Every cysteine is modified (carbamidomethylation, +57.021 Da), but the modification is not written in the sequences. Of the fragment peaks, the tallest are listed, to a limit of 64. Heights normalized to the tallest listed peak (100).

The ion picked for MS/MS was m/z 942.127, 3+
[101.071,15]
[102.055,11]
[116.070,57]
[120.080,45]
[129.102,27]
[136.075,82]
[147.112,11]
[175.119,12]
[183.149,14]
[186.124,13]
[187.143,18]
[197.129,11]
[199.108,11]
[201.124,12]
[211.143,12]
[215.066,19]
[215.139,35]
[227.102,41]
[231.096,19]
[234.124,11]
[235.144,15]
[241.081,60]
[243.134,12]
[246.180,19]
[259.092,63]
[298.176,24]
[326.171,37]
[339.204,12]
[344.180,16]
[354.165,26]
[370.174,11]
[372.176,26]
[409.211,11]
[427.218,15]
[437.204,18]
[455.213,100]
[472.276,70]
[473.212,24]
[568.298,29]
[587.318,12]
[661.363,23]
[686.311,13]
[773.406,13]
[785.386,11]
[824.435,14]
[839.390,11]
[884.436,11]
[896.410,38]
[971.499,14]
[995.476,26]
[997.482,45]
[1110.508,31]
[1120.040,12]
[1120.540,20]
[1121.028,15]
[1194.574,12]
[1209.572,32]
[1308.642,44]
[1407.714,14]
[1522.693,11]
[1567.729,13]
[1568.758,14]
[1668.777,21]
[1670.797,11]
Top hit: [+42.0106]-DTLTISGTPEVTCVVVDVGHDDPEVK
P(correct): 85%
Mods: acetylation on the N-terminus
Elemental formula: C120H194N30O46S
Calculated monoisotopic mass: 2823.3484 Da
Explained intensity: 63%
Backbone bonds with an ion: 17 of 25
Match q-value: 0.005
Stretches of unproven order: D1-T2, T4-I5, S6-T8, P9-E10, H20-D22, P23-E24
Interpreted peaks: b4-H2O+ (455.213); y4+ (472.276); b2+ (259.092); b2-H2O+ (241.081); y18++ (997.482); y12+ (1308.642); int. PE (227.102); y8+ (896.410); int. PEV (326.171); int. TL (215.139); y11+ (1209.572); y10+ (1110.508); b5-H2O+ (568.298); y1-H2O+ (129.102); b3-H2O+ (354.165); y9+ (995.476); b3+ (372.176); y15+ (1668.777); y21++ isotope (1120.540); a2+ (231.096); y2+ (246.180); int. TL-CO (187.143); a3+ (344.180); int. TPEV (427.218); y13+ (1407.714); y14+ (1567.729); int. IS (201.124); y21++ (1120.040); int. TP (199.108); y16++ (884.436); y7+ (839.390); Imm-E (102.055); int. TL-H2O (197.129); y1+ (147.112)

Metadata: Enzymatic digestion was performed using trypsin. Source instrument: Orbitrap Exploris 480.